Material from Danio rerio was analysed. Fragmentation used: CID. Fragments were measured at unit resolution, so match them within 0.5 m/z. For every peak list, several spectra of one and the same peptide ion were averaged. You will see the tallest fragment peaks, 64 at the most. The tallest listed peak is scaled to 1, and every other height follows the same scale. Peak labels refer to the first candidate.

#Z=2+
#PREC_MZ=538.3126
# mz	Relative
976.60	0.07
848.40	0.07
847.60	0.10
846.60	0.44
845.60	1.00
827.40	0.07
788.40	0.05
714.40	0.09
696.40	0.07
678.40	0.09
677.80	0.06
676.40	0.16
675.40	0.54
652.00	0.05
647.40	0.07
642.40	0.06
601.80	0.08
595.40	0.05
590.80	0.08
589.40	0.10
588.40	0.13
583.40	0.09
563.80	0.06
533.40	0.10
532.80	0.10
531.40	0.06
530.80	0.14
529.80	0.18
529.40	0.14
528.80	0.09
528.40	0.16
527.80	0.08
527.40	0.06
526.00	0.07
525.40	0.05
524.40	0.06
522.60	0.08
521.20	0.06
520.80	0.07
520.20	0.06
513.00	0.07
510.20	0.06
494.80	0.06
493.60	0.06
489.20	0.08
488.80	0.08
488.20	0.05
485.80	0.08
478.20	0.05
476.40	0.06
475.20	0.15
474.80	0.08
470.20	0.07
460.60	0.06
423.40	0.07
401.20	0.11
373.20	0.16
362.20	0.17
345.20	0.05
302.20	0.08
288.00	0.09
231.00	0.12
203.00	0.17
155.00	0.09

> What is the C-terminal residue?
Residue: lysine (K).

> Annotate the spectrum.
y3 +TNK 362.20 | y4 +I 475.20 | y5 +L 588.40 | y6 +S 675.40 | y7 +L 788.40 | y8 +G 845.60 | y8^2 423.40 | y9 +M 976.60 | y9^2 488.80 | b2 +VM 231.00 | b3 +G 288.00 | b4 +L 401.20 | b5 +S 488.20 | b7 +LI 714.40 | y3-17 345.20 | y8-18 827.40 | b5-18 470.20 | b6-18 583.40 | b7-18 696.40 | a2 203.00 | a4 373.20 | y4 13C 476.40 | y6 13C 676.40 | y8 13C 846.60

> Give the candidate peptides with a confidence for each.
VMGLSLITNK
Posterior probability: 99%

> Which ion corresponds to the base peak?
The annotation at m/z 845.60 is y8, which stands for the last 8 residues (GLSLITNK), charge 1+.

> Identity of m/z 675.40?
Ion: y6. m/z: 675.40. Corresponds to the last 6 residues (SLITNK), charge 1+.

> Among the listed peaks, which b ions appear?
b2, b3, b4, b5 and b7.

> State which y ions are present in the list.
y3, y4, y5, y6, y7, y8 and y9.